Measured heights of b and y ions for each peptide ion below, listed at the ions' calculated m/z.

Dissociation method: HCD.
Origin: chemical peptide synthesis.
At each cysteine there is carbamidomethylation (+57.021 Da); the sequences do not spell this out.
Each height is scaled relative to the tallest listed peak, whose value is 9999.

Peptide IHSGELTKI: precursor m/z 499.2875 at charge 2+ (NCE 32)
132.102 | 6264 (y1),
251.150 | 9999 (b2),
260.197 | 4838 (y2),
361.245 | 2302 (y3),
369.693 | 2363 (b7^2+),
433.740 | 6054 (b8^2+),
442.745 | 5375 (y8^2+),
524.246 | 3527 (b5),
738.378 | 9833 (b7),
747.425 | 6904 (y7),
866.473 | 3344 (b8)

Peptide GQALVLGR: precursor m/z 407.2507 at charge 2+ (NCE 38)
175.119 | 8368 (y1),
186.087 | 7782 (b2),
232.140 | 2362 (y2),
257.124 | 3239 (b3),
345.224 | 4938 (y3),
444.293 | 6669 (y4),
557.377 | 6264 (y5),
628.414 | 9999 (y6)

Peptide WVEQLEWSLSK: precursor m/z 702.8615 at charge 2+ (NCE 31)
147.113 | 1039 (y1),
234.145 | 3127 (y2),
286.155 | 4907 (b2),
347.229 | 1443 (y3),
415.198 | 1533 (b3),
431.737 | 43 (y7^2+),
434.261 | 4316 (y4),
495.766 | 33 (y8^2+),
543.256 | 596 (b4),
560.288 | 29 (y9^2+),
620.340 | 4443 (y5),
656.340 | 293 (b5),
749.383 | 3669 (y6),
785.383 | 307 (b6),
862.467 | 3379 (y7),
971.462 | 35 (b7),
990.525 | 2314 (y8),
1119.568 | 9999 (y9),
1218.636 | 2334 (y10),
1258.610 | 104 (b10)

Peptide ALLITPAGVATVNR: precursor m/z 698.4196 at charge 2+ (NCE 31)
175.119 | 239 (y1),
185.128 | 2318 (b2),
289.162 | 104 (y2),
298.213 | 3506 (b3),
388.230 | 133 (y3),
411.297 | 467 (b4),
442.751 | 1238 (y9^2+),
489.278 | 213 (y4),
493.275 | 713 (y10^2+),
512.344 | 599 (b5),
560.315 | 686 (y5),
659.383 | 164 (y6),
716.405 | 828 (y7),
787.442 | 617 (y8),
884.495 | 9999 (y9),
985.543 | 4707 (y10),
1098.627 | 1525 (y11),
1211.711 | 321 (y12)

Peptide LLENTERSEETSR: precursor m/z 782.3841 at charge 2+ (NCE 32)
175.119 | 6171 (y1),
227.175 | 2903 (b2),
262.151 | 1930 (y2),
363.199 | 6240 (y3),
432.712 | 3957 (y7^2+),
492.241 | 3984 (y4),
604.779 | 9999 (y10^2+),
621.284 | 1659 (y5),
708.316 | 3720 (y6),
856.452 | 2622 (b7),
864.417 | 1846 (y7),
1072.527 | 2619 (b9),
1201.570 | 6220 (b10),
1389.649 | 1947 (b12)

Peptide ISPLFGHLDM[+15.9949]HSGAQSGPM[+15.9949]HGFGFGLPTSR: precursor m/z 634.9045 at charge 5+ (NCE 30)
175.119 | 437 (y1),
201.123 | 2184 (b2),
230.629 | 4416 (y4^2+),
262.151 | 424 (y2),
287.171 | 77 (y5^2+),
298.176 | 445 (b3),
363.199 | 1680 (y3),
460.251 | 9999 (y4),
470.227 | 213 (b13^3+),
573.336 | 230 (y5),
588.301 | 456 (y11^2+),
607.290 | 751 (y18^3+),
630.357 | 964 (y6),
632.811 | 92 (b11^2+),
636.300 | 180 (y19^3+),
676.327 | 176 (b12^2+),
704.838 | 226 (b13^2+),
710.346 | 394 (y13^2+),
730.998 | 582 (y21^3+),
738.856 | 1052 (y14^2+),
740.356 | 220 (b14^2+),
769.341 | 171 (y22^3+),
777.425 | 331 (y7),
779.690 | 377 (b22^3+),
782.372 | 561 (y15^2+),
798.697 | 359 (b23^3+),
807.035 | 161 (y23^3+),
834.447 | 821 (y8),
846.402 | 259 (y16^2+),
852.722 | 237 (y24^3+),
866.727 | 851 (b25^3+),
871.729 | 313 (y25^3+),
910.431 | 331 (y18^2+),
920.752 | 394 (y26^3+),
953.947 | 332 (y19^2+),
981.515 | 472 (y9),
1038.537 | 748 (y10),
1175.596 | 213 (y11)

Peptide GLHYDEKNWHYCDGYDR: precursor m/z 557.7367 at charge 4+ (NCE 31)
171.113 | 2247 (b2),
175.119 | 5239 (y1),
308.172 | 4643 (b3),
453.209 | 2029 (y3),
474.679 | 2946 (y7^2+),
505.214 | 1286 (y11^3+),
510.231 | 6586 (y4),
543.209 | 4611 (y8^2+),
548.228 | 3952 (y12^3+),
586.262 | 9999 (b5),
625.258 | 5976 (y5),
636.249 | 2114 (y9^2+),
640.794 | 3530 (b10^2+),
640.925 | 1887 (y14^3+),
686.611 | 8451 (y15^3+),
693.270 | 5385 (y10^2+),
715.305 | 2241 (b6),
785.288 | 5537 (y6),
879.352 | 1662 (y13^2+),
948.352 | 3012 (y7)

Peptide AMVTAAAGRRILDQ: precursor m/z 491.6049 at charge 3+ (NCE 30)
147.076 | 1114 (y1),
203.085 | 1730 (b2),
262.103 | 157 (y2),
302.153 | 122 (b3),
464.770 | 142 (y8^2+),
500.288 | 343 (y9^2+),
535.807 | 1195 (y10^2+),
549.814 | 71 (b11^2+),
586.331 | 6435 (y11^2+),
606.356 | 69 (b12^2+),
635.865 | 9999 (y12^2+),
663.869 | 83 (b13^2+),
701.385 | 1011 (y13^2+)

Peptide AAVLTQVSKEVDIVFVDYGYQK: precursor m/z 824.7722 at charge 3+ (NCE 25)
143.081 | 210 (b2),
147.113 | 948 (y1),
242.150 | 1367 (b3),
275.171 | 700 (y2),
355.234 | 779 (b4),
438.235 | 1171 (y3),
449.771 | 299 (b9^2+),
456.282 | 409 (b5),
495.256 | 1599 (y4),
510.245 | 695 (y8^2+),
514.293 | 1813 (b10^2+),
559.779 | 495 (y9^2+),
563.827 | 1377 (b11^2+),
584.340 | 355 (b6),
621.340 | 9828 (b12^2+),
658.320 | 2345 (y5),
677.882 | 3881 (b13^2+),
683.409 | 950 (b7),
727.417 | 2334 (b14^2+),
773.346 | 4099 (y6),
872.415 | 4594 (y7),
1019.483 | 9999 (y8),
1027.578 | 1737 (b10),
1059.541 | 734 (y18^2+),
1116.083 | 628 (y19^2+),
1118.552 | 2820 (y9),
1126.647 | 797 (b11),
1231.636 | 384 (y10),
1241.674 | 4914 (b12),
1346.663 | 793 (y11),
1354.758 | 1420 (b13),
1453.826 | 475 (b14)

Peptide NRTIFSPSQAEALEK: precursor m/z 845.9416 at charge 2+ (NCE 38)
147.113 | 3974 (y1),
271.151 | 1273 (b2),
276.155 | 3938 (y2),
372.199 | 850 (b3),
389.239 | 2123 (y3),
408.722 | 357 (b7^2+),
452.238 | 640 (b8^2+),
460.277 | 2651 (y4),
485.283 | 1255 (b4),
516.267 | 1164 (b9^2+),
551.786 | 4079 (b10^2+),
589.319 | 875 (y5),
616.307 | 959 (b11^2+),
632.352 | 5288 (b5),
660.346 | 853 (y12^2+),
660.356 | 853 (y6),
719.383 | 9999 (b6),
788.415 | 355 (y7),
875.447 | 1023 (y8),
903.468 | 2480 (b8),
972.500 | 738 (y9),
1031.527 | 2477 (b9),
1059.532 | 489 (y10),
1102.564 | 1653 (b10),
1206.600 | 331 (y11),
1231.607 | 4992 (b11),
1302.644 | 2778 (b12),
1415.728 | 710 (b13),
1544.770 | 714 (b14)

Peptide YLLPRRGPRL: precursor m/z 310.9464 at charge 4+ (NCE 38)
132.102 | 1921 (y1),
193.132 | 1097 (y3^2+),
284.516 | 6142 (y7^3+),
299.693 | 1256 (y5^2+),
322.210 | 9999 (y8^3+),
359.905 | 1384 (y9^3+),
385.256 | 1835 (y3),
426.270 | 4123 (y7^2+),
442.277 | 5087 (y4),
598.378 | 972 (y5)

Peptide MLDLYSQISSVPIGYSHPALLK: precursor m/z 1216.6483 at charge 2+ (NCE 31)
147.113 | 254 (y1),
245.132 | 593 (b2),
260.197 | 307 (y2),
360.159 | 4067 (b3),
373.281 | 225 (y3),
444.318 | 204 (y4),
473.243 | 1335 (b4),
541.371 | 3332 (y5),
598.345 | 214 (y11^2+),
636.306 | 1238 (b5),
678.430 | 773 (y6),
723.338 | 555 (b6),
765.462 | 853 (y7),
851.397 | 1081 (b7),
855.483 | 103 (y16^2+),
946.467 | 272 (b17^2+),
964.481 | 1128 (b8),
980.531 | 149 (y18^2+),
985.547 | 1382 (y9),
1051.513 | 319 (b9),
1098.631 | 236 (y10),
1138.545 | 126 (b10),
1195.683 | 9999 (y11),
1237.613 | 139 (b11),
1294.752 | 1009 (y12),
1334.666 | 94 (b12),
1381.784 | 1315 (y13),
1468.816 | 3752 (y14),
1581.900 | 1319 (y15),
1709.958 | 339 (y16),
1796.990 | 1001 (y17),
1960.054 | 276 (y18)

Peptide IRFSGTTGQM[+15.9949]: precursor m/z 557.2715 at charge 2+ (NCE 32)
166.053 | 9999 (y1),
270.192 | 948 (b2),
294.112 | 783 (y2),
331.685 | 39 (b6^2+),
351.133 | 885 (y3),
382.208 | 75 (b7^2+),
410.719 | 151 (b8^2+),
417.261 | 288 (b3),
452.181 | 610 (y4),
474.749 | 101 (b9^2+),
504.293 | 816 (b4),
561.314 | 1046 (b5),
610.250 | 85 (y6),
662.362 | 2531 (b6),
763.410 | 3610 (b7),
820.431 | 3811 (b8),
844.351 | 55 (y8),
948.490 | 6132 (b9),
1000.452 | 174 (y9)